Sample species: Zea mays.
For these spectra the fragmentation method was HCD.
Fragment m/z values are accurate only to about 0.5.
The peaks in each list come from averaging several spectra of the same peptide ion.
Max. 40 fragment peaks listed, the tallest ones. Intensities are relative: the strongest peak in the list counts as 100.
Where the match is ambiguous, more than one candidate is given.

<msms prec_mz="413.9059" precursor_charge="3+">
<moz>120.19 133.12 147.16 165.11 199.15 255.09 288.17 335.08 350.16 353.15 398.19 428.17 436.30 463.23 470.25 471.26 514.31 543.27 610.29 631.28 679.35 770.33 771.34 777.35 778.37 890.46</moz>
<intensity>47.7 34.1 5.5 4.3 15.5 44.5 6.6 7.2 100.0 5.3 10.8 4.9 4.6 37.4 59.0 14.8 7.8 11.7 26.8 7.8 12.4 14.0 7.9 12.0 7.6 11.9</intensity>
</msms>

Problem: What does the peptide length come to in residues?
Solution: Number of residues: 10.

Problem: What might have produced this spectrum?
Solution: LVHLFC(cam)VVPR (0.99)

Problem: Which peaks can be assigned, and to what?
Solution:
470.25,y4
777.35,y6
890.46,y7
514.31,y8²⁺
350.16,b3
463.23,b4
610.29,b5
770.33,b6
255.09,y2-NH3
353.15,y3-H2O
120.19,F immonium
471.26,y4 13C
771.34,b6 13C
778.37,y6 13C

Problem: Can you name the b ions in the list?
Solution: b3, b4, b5 and b6.

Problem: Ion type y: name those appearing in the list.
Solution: y4, y6, y7 and y8.

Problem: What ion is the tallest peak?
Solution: m/z 350.16, ion b3, the first 3 residues (LVH), charge 1+.